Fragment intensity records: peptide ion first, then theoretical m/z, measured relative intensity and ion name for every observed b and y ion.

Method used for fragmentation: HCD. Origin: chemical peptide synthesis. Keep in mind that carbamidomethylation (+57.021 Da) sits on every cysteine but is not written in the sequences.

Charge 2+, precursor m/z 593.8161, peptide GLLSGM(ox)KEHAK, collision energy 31
147.113	34	y1
171.113	49	b2
218.150	37	y2
284.197	35	b3
355.209	24	y3
371.229	13	b4
380.195	5	y6++
408.705	12	y7++
452.221	64	y8++
484.251	12	y4
485.245	25	b9++
508.763	100	y9++
520.763	20	b10++
565.305	10	y10++
575.286	3	b6
612.346	13	y5
759.382	5	y6
816.403	40	y7
832.423	10	b8
903.435	89	y8
969.482	15	b9
1016.519	32	y9
1040.519	8	b10

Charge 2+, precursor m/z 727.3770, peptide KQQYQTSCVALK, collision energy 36
147.113	100	y1
257.161	43	b2
260.197	73	y2
331.234	73	y3
385.219	26	b3
389.198	14	b6++
430.302	24	y4
432.714	4	b7++
512.729	2	b8++
548.283	20	b4
590.333	31	y5
654.324	18	b11++
676.341	20	b5
677.365	47	y6
777.389	14	b6
778.413	65	y7
864.421	18	b7
906.471	33	y8
1024.452	37	b8
1069.535	51	y9
1123.520	14	b9
1194.557	22	b10
1197.593	35	y10
1307.641	6	b11
1325.652	12	y11

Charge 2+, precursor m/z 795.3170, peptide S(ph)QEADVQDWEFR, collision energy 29
175.119	9	y1
296.064	13	b2
322.187	21	y2
425.107	16	b3
451.230	14	y3
637.309	30	y4
752.336	35	y5
880.395	72	y6
979.463	42	y7
1094.490	65	y8
1165.527	100	y9
1294.570	23	y10

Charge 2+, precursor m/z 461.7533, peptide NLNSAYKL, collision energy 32
132.102	25	y1
228.134	59	b2
260.197	98	y2
342.177	9	b3
423.260	47	y3
494.297	17	y4
500.246	3	b5
581.329	40	y5
663.310	3	b6
695.372	100	y6
808.456	12	y7

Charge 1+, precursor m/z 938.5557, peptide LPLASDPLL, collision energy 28
211.144	19	b2
245.186	2	y2
324.228	12	b3
342.239	30	y3
395.265	18	b4
457.266	8	y4
482.297	10	b5
544.298	2	y5
597.324	100	b6
615.335	6	y6
694.377	6	b7
728.419	1	y7
807.461	20	b8
825.472	11	y8

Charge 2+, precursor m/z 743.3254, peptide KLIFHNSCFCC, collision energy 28
179.048	55	y1
242.186	8	b2
339.079	100	y2
355.270	17	b3
420.740	1	b7++
486.148	15	y3
500.755	13	b8++
502.339	12	b4
574.289	19	b9++
639.398	19	b5
646.178	3	y4
654.305	29	b10++
733.210	3	y5
753.441	9	b6
840.473	7	b7
847.253	5	y6
984.312	14	y7
1000.503	15	b8
1131.380	14	y8
1147.572	28	b9
1244.465	11	y9
1307.602	11	b10
1357.549	5	y10

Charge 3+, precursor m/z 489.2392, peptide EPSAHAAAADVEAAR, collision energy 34
175.119	24	y1
246.156	11	y2
273.156	3	y5++
317.193	55	y3
446.236	100	y4
541.273	1	y11++
545.304	33	y5
575.262	35	b12++
620.307	3	y13++
646.299	46	b14++
660.331	30	y6
731.368	9	y7
802.405	5	y8
873.442	2	y9
944.480	2	y10

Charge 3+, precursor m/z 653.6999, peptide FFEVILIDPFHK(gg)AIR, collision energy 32
175.119	21	y1
295.144	52	b2
369.722	11	y5++
424.187	44	b3
491.783	68	y7++
523.255	11	b4
549.296	30	y8++
601.378	13	y4
605.838	33	y9++
662.380	54	y10++
718.922	70	y11++
738.437	18	y5
768.456	27	y12++
832.978	36	y13++
906.512	16	y14++
982.558	100	y7
1097.585	51	y8
1210.669	32	y9
1323.753	16	y10

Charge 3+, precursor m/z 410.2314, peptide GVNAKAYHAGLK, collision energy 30
136.074	5	imm. Y
147.113	22	y1
157.097	39	b2
260.197	6	y2
263.161	5	y5++
271.140	31	b3
317.218	16	y3
342.177	4	b4
344.692	3	y6++
380.211	13	y7++
388.255	29	y4
444.259	7	y8++
456.738	1	b9++
479.777	18	y9++
525.314	27	y5
536.799	51	y10++
688.378	34	y6
759.415	100	y7
887.510	4	y8
958.547	2	y9

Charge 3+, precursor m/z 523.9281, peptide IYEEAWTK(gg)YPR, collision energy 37
175.119	43	y1
272.172	52	y2
277.155	14	b2
389.714	5	y5++
406.197	7	b3
435.235	60	y3
677.373	65	y4
778.421	100	y5
964.500	51	y6
1035.537	40	y7
1164.580	25	y8
1293.622	6	y9

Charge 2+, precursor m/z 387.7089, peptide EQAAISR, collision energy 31
175.119	23	y1
223.640	1	y4++
258.108	6	b2
262.151	48	y2
375.235	44	y3
446.272	49	y4
517.309	100	y5
645.368	2	y6

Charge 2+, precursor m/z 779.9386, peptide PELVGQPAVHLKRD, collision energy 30
134.045	5	y1
227.103	61	b2
290.146	10	y2
340.187	74	b3
418.241	5	y3
439.255	24	b4
468.275	10	y8++
496.277	7	b5
531.325	7	y4
560.815	9	y10++
610.349	10	y11++
624.335	15	b6
666.891	19	y12++
668.384	18	y5
713.420	5	b13++
721.388	5	b7
731.412	8	y13++
767.452	7	y6
935.542	100	y8
1063.601	10	y9
1120.622	62	y10
1219.691	24	y11
1332.775	9	y12